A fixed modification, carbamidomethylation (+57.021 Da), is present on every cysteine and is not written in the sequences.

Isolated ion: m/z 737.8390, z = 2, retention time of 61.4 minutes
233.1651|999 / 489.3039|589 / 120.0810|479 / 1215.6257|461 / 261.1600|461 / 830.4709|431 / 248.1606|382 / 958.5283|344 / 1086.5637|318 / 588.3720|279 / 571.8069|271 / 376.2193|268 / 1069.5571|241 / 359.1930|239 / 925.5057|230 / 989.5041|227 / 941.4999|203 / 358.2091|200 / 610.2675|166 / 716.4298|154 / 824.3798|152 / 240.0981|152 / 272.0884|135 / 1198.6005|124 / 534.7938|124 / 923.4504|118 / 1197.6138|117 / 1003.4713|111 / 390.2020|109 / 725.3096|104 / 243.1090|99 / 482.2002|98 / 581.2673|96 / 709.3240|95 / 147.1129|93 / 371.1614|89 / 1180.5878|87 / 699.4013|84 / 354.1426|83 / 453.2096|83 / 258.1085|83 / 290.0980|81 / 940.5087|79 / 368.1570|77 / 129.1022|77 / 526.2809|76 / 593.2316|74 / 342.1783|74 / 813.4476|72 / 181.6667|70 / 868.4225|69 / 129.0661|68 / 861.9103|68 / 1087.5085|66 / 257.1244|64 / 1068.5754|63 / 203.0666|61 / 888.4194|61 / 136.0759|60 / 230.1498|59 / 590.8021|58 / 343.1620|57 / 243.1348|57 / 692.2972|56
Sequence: SDSVYVVDYDNAK (90%)
Modifications: none; Elemental formula: C64H95N15O25; Calculated mass: 1473.6624 Da; Neutral mass: 1473.663 Da; Residues the ladder does not order: S1-D2, V4-Y5, D8-A12
Identified fragments: y1-H2O+ at 129.1022, Y immonium at 136.0759, y1+ at 147.1129, b2+ at 203.0666, b3-H2O+ at 272.0884, b3+ at 290.0980, y6+ at 725.3096, y7+ at 824.3798, y8+ at 923.4504
Apparently also in the isolation window: FLEQQNQVLQTK (2+), giving y2+ at 248.1606, b2+ at 261.1600, y3+ at 376.2193, b3+ at 390.2020, y4+ at 489.3039, y5+ at 588.3720, y6+ at 716.4298, y7+ at 830.4709, b7+ at 888.4194, y8+ at 958.5283

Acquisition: Derived from Mycobacterium tuberculosis H37Rv. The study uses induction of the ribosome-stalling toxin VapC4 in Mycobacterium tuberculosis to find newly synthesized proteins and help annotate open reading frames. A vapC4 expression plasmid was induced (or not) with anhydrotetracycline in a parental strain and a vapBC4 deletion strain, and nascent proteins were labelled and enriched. The digest was prepared with trypsin. Mass spectrometer: Orbitrap Eclipse.